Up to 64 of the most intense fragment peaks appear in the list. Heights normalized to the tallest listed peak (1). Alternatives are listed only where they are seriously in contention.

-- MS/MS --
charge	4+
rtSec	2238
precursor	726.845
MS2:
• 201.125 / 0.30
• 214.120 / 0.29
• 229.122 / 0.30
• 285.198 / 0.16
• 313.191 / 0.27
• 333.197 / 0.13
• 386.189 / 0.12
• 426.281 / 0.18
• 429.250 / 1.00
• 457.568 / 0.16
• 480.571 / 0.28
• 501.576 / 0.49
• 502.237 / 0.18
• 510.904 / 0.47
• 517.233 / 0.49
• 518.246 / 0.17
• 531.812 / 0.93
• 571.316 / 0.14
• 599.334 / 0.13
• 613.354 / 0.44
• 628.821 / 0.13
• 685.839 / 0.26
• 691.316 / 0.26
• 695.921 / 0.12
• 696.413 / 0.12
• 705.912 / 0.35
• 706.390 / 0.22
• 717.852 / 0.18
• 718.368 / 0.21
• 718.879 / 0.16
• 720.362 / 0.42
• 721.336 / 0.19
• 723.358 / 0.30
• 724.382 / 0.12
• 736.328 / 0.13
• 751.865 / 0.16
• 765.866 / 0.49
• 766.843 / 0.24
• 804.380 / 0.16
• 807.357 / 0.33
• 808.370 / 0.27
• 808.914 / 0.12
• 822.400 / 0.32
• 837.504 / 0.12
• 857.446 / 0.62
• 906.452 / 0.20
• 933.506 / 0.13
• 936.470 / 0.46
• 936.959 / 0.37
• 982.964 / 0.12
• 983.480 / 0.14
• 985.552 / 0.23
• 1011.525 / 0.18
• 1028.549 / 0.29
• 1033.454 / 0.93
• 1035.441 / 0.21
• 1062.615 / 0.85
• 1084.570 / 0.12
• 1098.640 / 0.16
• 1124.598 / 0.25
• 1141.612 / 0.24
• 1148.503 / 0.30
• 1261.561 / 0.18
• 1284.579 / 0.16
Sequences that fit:
1. RNDLSHPIHADNC(+57.02)LLDPEANEC(+57.02)WK (prob. 90%)
PTMs: carbamidomethylation on C13 and carbamidomethylation on C22
Elemental formula: C122H186N38O41S2
Theoretical neutral mass: 2903.3079 Da
Bond coverage: 13 of 23
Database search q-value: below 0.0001
Protein match: Prolyl 3-hydroxylase 2 (P3H2, Q8IVL5)
Protein positions: 572-595
Organism: Homo sapiens
Precursor neutral mass: 2903.351 Da
Order not fixed by the main ion series: R1-D3, L4-H6, P7-I8, H9-A10, P17-E18, N20-C22, W23-K24
Peak labels: y2 333.197, y5 736.328, y6 807.357, y8 1033.454, y8^2 517.233, y9 1148.503, y10 1261.561, b3 386.189, b6 723.358, b8 933.506, b10 1141.612, b11^2 628.821, b12^2 685.839, b12^3 457.568, b13^2 765.866, b13^3 510.904, b14^2 822.400, b16^2 936.470, internal C(+57.02)LLD 502.237

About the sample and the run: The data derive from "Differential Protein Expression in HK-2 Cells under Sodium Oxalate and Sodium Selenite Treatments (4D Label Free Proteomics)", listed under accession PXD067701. Species of origin: Homo sapiens. Recorded for this sample: strain: HK-2; material: cells. Proteins were proteolysed with trypsin. Fragment spectra were generated by HCD and measured on Q Exactive.